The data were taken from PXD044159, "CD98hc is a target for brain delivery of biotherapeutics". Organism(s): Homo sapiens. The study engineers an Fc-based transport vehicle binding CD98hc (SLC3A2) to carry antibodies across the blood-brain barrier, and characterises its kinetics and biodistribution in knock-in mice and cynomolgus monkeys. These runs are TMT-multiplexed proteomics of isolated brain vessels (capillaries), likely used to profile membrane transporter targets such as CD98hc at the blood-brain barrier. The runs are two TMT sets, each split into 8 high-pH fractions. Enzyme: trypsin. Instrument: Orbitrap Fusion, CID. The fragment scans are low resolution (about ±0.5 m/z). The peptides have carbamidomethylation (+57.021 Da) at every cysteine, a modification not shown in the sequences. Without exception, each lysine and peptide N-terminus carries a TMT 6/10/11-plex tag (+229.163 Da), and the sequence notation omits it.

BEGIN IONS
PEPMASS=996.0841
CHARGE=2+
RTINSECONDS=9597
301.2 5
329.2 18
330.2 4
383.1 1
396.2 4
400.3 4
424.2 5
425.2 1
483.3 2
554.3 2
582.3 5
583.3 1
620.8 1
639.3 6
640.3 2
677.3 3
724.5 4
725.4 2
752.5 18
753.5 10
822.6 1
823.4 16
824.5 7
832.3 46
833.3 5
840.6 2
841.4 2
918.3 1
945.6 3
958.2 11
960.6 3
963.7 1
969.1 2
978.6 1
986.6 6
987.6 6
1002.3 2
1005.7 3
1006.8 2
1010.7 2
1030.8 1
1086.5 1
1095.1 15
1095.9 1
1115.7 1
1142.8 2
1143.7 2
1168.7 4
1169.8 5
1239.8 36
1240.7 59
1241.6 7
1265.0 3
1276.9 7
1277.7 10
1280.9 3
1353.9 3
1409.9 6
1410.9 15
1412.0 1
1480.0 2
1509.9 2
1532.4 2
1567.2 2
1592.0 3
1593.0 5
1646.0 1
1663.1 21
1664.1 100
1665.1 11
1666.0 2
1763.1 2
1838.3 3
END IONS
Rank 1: VPGVGLPGVYPGGVLPGAR
Certainty: 0.99
Other contenders: none
Elemental formula: C90[13C]4H152N23[15N]O23
Calculated mass: 1990.1567 Da
Matched intensity: 41%
Backbone bonds with an ion: 8 of 18
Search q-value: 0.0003
Species: Homo sapiens
Residues whose order the peaks leave open: P2-G3, P7-V9, P11-L15, P16-R19
Peaks accounted for: 301.2 a1, 329.2 b1, 400.3 y4, 483.3 b3, 554.3 a4, 582.3 b4, 583.3 b4 iso1, 639.3 b5, 640.3 b5 iso1, 724.5 a6, 752.5 b6, 753.5 b6 iso1, 823.4 y9, 824.5 y9 iso1, 832.3 y18²⁺, 986.6 y10, 1005.7 b9, 1006.8 b9 iso1, 1168.7 b10, 1239.8 y13, 1409.9 y15, 1592.0 b15, 1663.1 y18